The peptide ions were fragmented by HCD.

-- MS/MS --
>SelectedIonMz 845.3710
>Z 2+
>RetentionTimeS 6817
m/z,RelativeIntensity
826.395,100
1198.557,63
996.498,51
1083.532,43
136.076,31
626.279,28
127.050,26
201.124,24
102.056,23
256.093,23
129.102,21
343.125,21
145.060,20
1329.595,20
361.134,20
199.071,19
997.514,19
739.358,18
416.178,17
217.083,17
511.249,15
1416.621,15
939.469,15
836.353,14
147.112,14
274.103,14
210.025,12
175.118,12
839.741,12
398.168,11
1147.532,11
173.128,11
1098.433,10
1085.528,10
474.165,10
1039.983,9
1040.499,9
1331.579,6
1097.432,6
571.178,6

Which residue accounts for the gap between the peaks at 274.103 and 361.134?
For a gap of 87.031, the match is serine (S), with residue mass 87.032.

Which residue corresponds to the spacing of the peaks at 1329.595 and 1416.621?
The gap equals 87.026 and corresponds to serine (S), which has a residue mass of 87.032.

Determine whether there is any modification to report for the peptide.
No, there is none to report.

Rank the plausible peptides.
GSESMDSGISLDNSYK 99%

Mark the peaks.
102.056 (imm. E), 127.050 (b2-H2O), 129.102 (y1-H2O), 136.076 (imm. Y), 145.060 (b2), 147.112 (y1), 173.128 (int(IS-CO)), 199.071 (int(SE-H2O)), 201.124 (int(IS)), 217.083 (int(SE)), 256.093 (b3-H2O), 274.103 (b3), 343.125 (b4-H2O), 361.134 (b4), 474.165 (b5-H2O), 511.249 (y4), 626.279 (y5), 739.358 (y6), 826.395 (y7), 836.353 (precursor-H2O++), 939.469 (y8), 996.498 (y9), 1083.532 (y10), 1198.557 (y11), 1329.595 (y12), 1416.621 (y13)

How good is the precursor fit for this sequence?
The m/z calculates to 845.3672, so the error is +4.4 ppm.